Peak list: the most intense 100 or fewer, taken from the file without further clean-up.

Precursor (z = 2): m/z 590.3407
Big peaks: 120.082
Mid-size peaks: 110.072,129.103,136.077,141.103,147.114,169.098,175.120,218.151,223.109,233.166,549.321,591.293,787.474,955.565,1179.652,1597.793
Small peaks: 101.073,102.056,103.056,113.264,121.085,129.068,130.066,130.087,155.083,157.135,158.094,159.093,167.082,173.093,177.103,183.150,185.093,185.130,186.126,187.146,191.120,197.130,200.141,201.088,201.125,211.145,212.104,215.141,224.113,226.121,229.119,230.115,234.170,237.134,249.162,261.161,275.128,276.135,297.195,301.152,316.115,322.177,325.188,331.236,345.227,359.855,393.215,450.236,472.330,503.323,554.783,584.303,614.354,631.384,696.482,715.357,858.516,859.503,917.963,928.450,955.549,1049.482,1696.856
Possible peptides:
* [Gln->pyro-Glu]-QLPAGVQTAIAK	0.99
Formula: C53H90N14O16
Theoretical neutral mass: 1178.6659 Da
Error: +0.8 ppm
Cleavages seen: 9 of 11
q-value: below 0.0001
Protein match: Uncharacterized protein YceG (yceG, O34809)
Residues whose order the peaks leave open: Q1-L2, T8-A9
Annotation:
  101.073 imm. Q
  129.103 y(1)-H2O
  130.087 y(1)-NH3
  147.114 y(1)
  197.130 a(2)
  200.141 y(2)-H2O
  201.125 y(2)-NH3
  218.151 y(2)
  226.121 PAG internal
  301.152 QTA internal
  322.177 b(3)
  325.188 PAGV internal
  331.236 y(3)
  393.215 b(4)
  450.236 b(5)
  503.323 y(5)
  614.354 y(6)-NH3
  631.384 y(6)
  787.474 y(8)
  858.516 y(9)
  955.565 y(10)

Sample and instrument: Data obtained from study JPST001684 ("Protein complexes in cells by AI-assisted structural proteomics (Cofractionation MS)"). The sample under study is from Bacillus subtilis subsp. subtilis str. 168. Protein digestion was performed with trypsin. Source instrument: Q Exactive.